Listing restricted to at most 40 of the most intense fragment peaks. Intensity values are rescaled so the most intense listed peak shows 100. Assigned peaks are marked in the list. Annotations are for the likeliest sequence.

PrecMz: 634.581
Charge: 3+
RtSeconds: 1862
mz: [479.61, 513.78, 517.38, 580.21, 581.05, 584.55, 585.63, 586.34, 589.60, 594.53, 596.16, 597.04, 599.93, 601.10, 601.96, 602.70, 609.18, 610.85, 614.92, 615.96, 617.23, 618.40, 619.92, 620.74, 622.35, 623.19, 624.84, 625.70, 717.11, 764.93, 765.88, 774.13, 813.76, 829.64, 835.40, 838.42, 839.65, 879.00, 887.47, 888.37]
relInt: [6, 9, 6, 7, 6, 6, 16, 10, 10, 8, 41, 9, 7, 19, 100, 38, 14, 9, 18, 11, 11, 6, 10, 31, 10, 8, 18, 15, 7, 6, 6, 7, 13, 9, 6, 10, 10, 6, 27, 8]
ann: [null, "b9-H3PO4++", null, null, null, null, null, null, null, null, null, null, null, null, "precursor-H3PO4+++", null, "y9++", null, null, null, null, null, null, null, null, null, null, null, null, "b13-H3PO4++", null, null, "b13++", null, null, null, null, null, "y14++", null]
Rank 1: KPEDSERDS[Phospho]DEEEEK [75%]; alternatively KPEDS[Phospho]ERDSDEEEEK [20%]
Protein match: AT-rich interactive domain-containing protein 4A (Arid4a, F8VPQ2) | Organism: Mus musculus

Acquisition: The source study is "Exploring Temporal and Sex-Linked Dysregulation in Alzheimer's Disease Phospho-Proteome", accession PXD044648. The material is from Mus musculus. Sample details: material: hippocampus; time: 9 months of age; extract: TiO2-enriched phosphopeptides. Digestion was done with trypsin. Instrument and fragmentation method: LTQ Orbitrap Elite, CID. The fragment scans are low resolution (about ±0.5 m/z).